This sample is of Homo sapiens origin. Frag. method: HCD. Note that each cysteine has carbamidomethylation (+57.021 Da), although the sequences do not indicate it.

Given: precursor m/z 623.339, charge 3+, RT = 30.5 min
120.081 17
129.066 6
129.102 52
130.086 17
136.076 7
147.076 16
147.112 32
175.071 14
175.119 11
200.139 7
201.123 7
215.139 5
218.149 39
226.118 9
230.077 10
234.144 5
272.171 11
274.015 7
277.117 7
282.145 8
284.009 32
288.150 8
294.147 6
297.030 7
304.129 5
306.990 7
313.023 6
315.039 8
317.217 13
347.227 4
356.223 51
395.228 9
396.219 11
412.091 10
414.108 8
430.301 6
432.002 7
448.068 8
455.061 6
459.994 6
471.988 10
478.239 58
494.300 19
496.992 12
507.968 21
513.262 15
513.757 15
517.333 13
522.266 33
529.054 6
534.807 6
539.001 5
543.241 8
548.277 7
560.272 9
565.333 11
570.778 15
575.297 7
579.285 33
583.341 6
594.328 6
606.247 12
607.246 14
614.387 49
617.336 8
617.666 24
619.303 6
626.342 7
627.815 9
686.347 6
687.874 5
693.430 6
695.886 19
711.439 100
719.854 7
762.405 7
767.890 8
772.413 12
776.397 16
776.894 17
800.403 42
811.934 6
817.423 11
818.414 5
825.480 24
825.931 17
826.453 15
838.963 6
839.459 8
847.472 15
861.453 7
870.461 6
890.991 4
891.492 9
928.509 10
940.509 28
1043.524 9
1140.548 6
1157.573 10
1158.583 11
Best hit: SSFRPPQKDNPPSLVAK
Match confidence: almost certain, 99%
Other candidates: none in contention
Modified residues: none
Calculated monoisotopic mass: 1866.9952 Da
Matched intensity: 74%
Bonds covered: 14 of 16
Protein match: Serine/threonine-protein kinase PAK 6 (PAK6, Q9NQU5)
Position in protein: 289-305
Species: Homo sapiens
Measured neutral mass: 1866.995 Da
Order not fixed by the main ion series: F3-R4, P6-Q7
Peak identities:
| m/z | ion |
|---|---|
| 147.112 | y1 |
| 218.149 | y2 |
| 317.217 | y3 |
| 430.301 | y4 |
| 517.333 | y5 |
| 614.387 | y6 |
| 711.439 | y7 |
| 356.223 | y7^2 |
| 825.480 | y8 |
| 940.509 | y9 |
| 534.807 | y10^2 |
| 695.886 | y13^2 |
| 847.472 | y15^2 |
| 890.991 | y16^2 |
| 594.328 | y16^3 |
| 175.071 | b2 |
| 478.239 | b4 |
| 575.297 | b5 |
| 288.150 | b5^2 |
| 800.403 | b7 |
| 1043.524 | b9 |
| 522.266 | b9^2 |
| 1157.573 | b10 |
| 579.285 | b10^2 |
| 627.815 | b11^2 |
| 719.854 | b13^2 |
| 776.397 | b14^2 |
| 825.931 | b15^2 |
| 861.453 | b16^2 |
| 129.102 | y1-H2O |
| 130.086 | y1-NH3 |
| 200.139 | y2-H2O |
| 201.123 | y2-NH3 |
| 693.430 | y7-H2O |
| 838.963 | y15-NH3^2 |
| 304.129 | b3-H2O |
| 513.262 | b9-H2O^2 |
| 513.757 | b9-NH3^2 |
| 1140.548 | b10-NH3 |
| 570.778 | b10-NH3^2 |
| 619.303 | b11-NH3^2 |
| 767.890 | b14-NH3^2 |
| 817.423 | b15-NH3^2 |
| 147.076 | a2 |
| 294.147 | a3 |
| 772.413 | a7 |
| 617.336 | precursor-H2O^3 |
| 617.666 | precursor-NH3^3 |
| 226.118 | int. PQ |
| 230.077 | int. DN |
| 282.145 | int. PPS |
| 395.228 | int. PPSL |
| 494.300 | int. PPSLV |
| 565.333 | int. PPSLVA |
| 120.081 | imm. F |
| 776.894 | b14^2+i |
| 839.459 | y15-NH3^2+i |
| 1158.583 | b10+i |